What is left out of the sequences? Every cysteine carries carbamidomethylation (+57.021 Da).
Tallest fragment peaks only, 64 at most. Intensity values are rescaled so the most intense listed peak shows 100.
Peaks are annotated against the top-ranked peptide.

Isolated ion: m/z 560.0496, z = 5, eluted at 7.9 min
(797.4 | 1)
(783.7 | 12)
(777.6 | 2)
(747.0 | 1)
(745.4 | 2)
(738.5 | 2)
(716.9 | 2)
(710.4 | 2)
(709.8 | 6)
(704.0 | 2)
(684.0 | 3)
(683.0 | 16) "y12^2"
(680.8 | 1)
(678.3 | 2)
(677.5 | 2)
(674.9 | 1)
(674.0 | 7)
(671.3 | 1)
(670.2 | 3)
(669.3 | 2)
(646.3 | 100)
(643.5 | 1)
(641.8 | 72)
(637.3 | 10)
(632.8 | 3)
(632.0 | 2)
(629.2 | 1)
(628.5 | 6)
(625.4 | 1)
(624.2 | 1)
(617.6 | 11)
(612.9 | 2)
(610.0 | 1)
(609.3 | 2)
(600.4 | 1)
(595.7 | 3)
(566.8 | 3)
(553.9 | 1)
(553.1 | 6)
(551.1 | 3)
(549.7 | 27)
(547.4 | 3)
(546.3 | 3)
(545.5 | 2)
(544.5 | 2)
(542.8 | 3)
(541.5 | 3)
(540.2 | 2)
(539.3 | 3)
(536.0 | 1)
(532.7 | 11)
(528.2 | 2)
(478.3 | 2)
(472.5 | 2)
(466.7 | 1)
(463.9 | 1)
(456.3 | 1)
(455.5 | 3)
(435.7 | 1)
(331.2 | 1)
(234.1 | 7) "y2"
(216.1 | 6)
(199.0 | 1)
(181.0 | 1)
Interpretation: SQDSDHPPSHDTQPGEHQKTHTDSK
Estimated confidence: confident, 99%
Modifications: none
Formula: C113H170N38O46
Calculated mass: 2795.2131 Da
Mass error: -0.5 ppm
Share of listed intensity explained: 6%
Backbone bonds with an ion: 2 of 24
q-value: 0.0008
Measured neutral mass: 2795.212 Da
Residues the ladder does not order: S1-Q13, P14-D23, S24-K25

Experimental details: Conditions of this sample: run type: standard; material: synthetic tryptic peptide pool. The fragmentation method was CID, and the measurements were made on Orbitrap Fusion ETD. Fragments were measured at unit resolution, so match them within 0.5 m/z. These are synthetic peptides, not a digest.